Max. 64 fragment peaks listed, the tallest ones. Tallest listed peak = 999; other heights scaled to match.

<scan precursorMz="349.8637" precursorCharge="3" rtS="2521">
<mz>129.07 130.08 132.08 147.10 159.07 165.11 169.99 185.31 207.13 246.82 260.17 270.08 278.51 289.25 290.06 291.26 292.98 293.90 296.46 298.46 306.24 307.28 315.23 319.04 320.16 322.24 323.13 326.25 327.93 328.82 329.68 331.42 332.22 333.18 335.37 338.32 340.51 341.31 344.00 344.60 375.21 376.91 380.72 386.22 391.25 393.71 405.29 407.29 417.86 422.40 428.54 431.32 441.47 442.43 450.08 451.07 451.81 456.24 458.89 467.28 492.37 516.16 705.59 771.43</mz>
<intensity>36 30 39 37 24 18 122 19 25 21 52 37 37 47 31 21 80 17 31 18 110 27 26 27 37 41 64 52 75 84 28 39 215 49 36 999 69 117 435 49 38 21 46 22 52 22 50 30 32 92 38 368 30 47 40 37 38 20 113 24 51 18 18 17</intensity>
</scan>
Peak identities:
147.10: y(1) +K
260.17: y(2) +I
391.25: y(3) +M
492.37: y(4) +T
246.82: y(4)(2+)
431.32: y(7)(2+) +RVN
422.40: y(7)-H2O(2+)
315.23: a(2)
344.00: precursor-H2O(3+)
Putative peptide: WRVNTMIK
Confidence: 0.99
Other possibilities: none in contention
Calculated monoisotopic mass: 1046.5695 Da
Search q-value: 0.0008
Protein match: Putative adenine deaminase YerA (yerA, O34909)
Neutral mass: 1046.569 Da

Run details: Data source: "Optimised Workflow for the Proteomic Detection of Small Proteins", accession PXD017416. Material from Bacillus subtilis subsp. subtilis str. 168 was analysed. Experimental condition: strain: 168 trp+; material: cells; extract: Lys-C digest; method: LTQ Orbitrap Elite, CID. MS/MS fragmentation: CID. Fragments were measured at unit resolution, so match them within 0.5 m/z.